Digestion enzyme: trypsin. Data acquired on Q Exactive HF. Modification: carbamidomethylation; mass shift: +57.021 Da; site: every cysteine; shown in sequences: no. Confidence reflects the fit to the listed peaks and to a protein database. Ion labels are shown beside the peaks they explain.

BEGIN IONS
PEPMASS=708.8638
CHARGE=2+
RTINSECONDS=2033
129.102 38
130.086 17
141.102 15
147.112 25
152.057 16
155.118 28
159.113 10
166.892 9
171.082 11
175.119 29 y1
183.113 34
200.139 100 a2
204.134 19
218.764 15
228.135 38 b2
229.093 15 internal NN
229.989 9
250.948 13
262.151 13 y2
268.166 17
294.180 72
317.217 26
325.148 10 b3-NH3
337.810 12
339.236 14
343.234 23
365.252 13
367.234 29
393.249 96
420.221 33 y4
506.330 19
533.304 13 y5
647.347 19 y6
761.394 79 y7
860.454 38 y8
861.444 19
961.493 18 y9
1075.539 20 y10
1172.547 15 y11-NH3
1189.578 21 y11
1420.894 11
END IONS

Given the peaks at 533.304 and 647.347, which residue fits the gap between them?
The two peaks differ by 114.043; this matches asparagine (N), residue mass 114.043.

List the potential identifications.
NLNNTVNNLSASR (prob. 99%)

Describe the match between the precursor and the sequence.
The m/z should be 708.8631 in theory, so the error is +0.9 ppm.

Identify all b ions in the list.
b2.